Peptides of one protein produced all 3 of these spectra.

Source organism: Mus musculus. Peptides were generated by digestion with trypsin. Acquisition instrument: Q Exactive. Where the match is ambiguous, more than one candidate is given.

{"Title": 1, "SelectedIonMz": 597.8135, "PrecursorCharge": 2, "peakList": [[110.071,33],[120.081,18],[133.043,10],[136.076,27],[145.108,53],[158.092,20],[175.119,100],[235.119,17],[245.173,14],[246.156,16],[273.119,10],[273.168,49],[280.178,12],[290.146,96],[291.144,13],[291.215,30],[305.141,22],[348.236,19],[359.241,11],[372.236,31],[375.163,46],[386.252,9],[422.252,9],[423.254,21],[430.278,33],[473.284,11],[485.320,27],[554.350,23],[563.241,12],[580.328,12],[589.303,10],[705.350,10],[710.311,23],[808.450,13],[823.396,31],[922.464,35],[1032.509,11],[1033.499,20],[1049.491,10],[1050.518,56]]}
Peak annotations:
175.119,y1 +R
290.146,y2 +D
563.241,y5 +SAD
710.311,y6 +F
823.396,y7 +L
922.464,y8 +V
273.168,b1 +(itraq4)-Q
372.236,b2 +V
485.320,b3 +L
158.092,y1-NH3
273.119,y2-NH3
245.173,a1
589.303,p-NH3^2
120.081,F immonium
145.108,intact tag
Possible sequences:
1. (itraq4)-QVLFSADDR | secure

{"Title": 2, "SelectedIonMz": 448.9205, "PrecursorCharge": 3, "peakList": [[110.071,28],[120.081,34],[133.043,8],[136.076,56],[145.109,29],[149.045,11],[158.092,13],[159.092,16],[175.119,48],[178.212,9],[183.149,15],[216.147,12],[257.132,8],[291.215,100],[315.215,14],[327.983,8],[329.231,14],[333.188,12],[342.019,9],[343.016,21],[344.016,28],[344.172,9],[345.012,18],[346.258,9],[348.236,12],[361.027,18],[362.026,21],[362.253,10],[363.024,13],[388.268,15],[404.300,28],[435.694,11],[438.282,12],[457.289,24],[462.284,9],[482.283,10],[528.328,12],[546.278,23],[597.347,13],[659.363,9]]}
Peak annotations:
175.119,y1 +R
546.278,y4 +NAW
659.363,y5 +L
216.147,b1 +(itraq4)-A
329.231,b2 +L
457.289,b3 +Q
528.328,b4 +A
158.092,y1-NH3
344.172,y2-NH3
597.347,b5-H2O
159.092,W immonium
145.109,intact tag
Possible sequences:
1. (itraq4)-ALQASALNAWR | secure

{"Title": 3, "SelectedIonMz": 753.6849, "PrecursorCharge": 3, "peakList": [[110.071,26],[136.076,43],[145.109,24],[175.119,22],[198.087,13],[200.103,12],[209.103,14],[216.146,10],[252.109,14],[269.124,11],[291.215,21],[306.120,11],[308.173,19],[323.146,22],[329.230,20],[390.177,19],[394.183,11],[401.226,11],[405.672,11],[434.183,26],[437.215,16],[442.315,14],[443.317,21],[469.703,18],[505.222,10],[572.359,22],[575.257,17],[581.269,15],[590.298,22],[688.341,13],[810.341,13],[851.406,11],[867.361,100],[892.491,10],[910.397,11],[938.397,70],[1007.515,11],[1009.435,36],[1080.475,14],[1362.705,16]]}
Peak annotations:
390.177,y3 +HAY
575.257,y5 +AN
688.341,y6 +I
851.406,y7 +Y
590.298,y10^2 +QSL
308.173,b1 +(itraq4)-Y
437.215,b2 +E
581.269,b4 +GS
810.341,b7 +GDG
867.361,b8 +G
938.397,b9 +A
1009.435,b10 +A
1080.475,b11 +A
910.397,a9
200.103,int AQ
209.103,int HA
252.109,int NH
323.146,int ANH
394.183,int ANHA
110.071,H immonium
136.076,Y immonium
145.109,intact tag
Possible sequences:
1. (itraq4)-YEGSGDGGAAAQSLYIANHAY | secure

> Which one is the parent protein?
Fructose-bisphosphate aldolase C (Aldoc, P05063).

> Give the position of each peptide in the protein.
QVLFSADDR (61-69), ALQASALNAWR (305-315), YEGSGDGGAAAQSLYIANHAY (343-363).

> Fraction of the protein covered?
That is 41 of 363 residues, so 11%.